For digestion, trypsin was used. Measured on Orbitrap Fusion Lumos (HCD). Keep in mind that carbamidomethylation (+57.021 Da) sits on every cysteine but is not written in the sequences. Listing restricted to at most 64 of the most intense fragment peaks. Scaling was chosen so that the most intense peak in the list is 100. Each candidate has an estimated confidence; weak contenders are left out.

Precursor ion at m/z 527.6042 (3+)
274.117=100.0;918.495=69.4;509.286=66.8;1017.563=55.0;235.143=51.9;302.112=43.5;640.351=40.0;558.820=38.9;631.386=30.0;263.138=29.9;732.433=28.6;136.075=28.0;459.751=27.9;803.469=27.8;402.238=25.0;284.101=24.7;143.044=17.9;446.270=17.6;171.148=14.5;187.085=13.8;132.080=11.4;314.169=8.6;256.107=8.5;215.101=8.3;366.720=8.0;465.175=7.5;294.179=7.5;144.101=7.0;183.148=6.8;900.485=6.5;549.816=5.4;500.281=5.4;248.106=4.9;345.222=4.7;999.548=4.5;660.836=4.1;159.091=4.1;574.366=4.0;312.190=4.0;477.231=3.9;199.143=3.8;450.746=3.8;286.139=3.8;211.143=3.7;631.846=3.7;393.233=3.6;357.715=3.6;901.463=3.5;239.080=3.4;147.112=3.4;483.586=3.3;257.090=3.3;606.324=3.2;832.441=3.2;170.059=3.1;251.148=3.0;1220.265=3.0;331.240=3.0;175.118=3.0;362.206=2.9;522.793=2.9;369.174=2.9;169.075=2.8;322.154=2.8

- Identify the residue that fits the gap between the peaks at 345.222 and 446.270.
  Between the peaks lies a gap of 101.048, matching threonine (T), for which the residue mass is 101.048.

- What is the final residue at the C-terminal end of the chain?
  R (arginine).

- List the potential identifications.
  DWYVVDATGKTLGR (confident)

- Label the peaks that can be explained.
  274.12	a2
918.50	y9
509.29	y10++
1017.56	y10
235.14	int. YV-CO
302.11	b2
640.35	y12++
558.82	y11++
631.39	y6
263.14	int. YV
732.43	y7
136.08	immonium Y
459.75	y9++
803.47	y8
402.24	y8++
284.10	b2-H2O
446.27	y4
171.15	int. VV-CO
314.17	int. VVD
215.10	int. VD
366.72	y7++
465.18	b3
900.49	y9-H2O
549.82	y11-H2O++
500.28	y10-H2O++
345.22	y3
999.55	y10-H2O
159.09	immonium W
574.37	y5
477.23	int. YVVD
199.14	int. VV
450.75	y9-H2O++
286.14	int. VDA
393.23	y8-H2O++
357.72	y7-H2O++
901.46	y9-NH3
175.12	y1
362.21	int. YVV